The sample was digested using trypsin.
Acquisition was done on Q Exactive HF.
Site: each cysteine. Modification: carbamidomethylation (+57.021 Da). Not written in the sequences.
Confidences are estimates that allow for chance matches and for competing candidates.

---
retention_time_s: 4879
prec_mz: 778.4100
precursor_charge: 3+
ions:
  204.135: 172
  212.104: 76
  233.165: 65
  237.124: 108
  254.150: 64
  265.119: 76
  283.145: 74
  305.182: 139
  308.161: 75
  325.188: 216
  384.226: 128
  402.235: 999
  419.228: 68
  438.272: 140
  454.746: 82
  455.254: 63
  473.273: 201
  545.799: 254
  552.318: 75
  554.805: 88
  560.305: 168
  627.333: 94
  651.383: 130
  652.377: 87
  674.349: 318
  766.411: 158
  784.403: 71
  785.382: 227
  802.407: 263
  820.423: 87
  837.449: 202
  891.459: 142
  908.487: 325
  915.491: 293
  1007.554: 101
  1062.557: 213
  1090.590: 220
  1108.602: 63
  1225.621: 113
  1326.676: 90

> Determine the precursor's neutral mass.
Result 2332.208 Da; calc: (m/z − 1.00728) × 3.

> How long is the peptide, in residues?
It contains 22 residues.

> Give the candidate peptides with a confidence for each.
NPLLNVDAAVTYFLQNSAPTGK, 95%

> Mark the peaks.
{"y(2)": 204.135, "b(2)": 212.104, "internal TY-CO": 237.124, "internal TY": 265.119, "y(3)": 305.182, "b(3)-NH3": 308.161, "b(3)": 325.188, "y(4)-H2O": 384.226, "y(4)": 402.235, "b(4)": 438.272, "y(5)": 473.273, "b(5)": 552.318, "y(6)": 560.305, "b(6)": 651.383, "y(7)": 674.349, "b(7)": 766.411, "y(8)-NH3": 785.382, "y(8)": 802.407, "b(8)-NH3": 820.423, "b(8)": 837.449, "y(17)++": 891.459, "b(9)": 908.487, "y(9)": 915.491, "b(10)": 1007.554, "y(10)": 1062.557, "b(11)-H2O": 1090.590, "b(11)": 1108.602, "y(11)": 1225.621, "y(12)": 1326.676}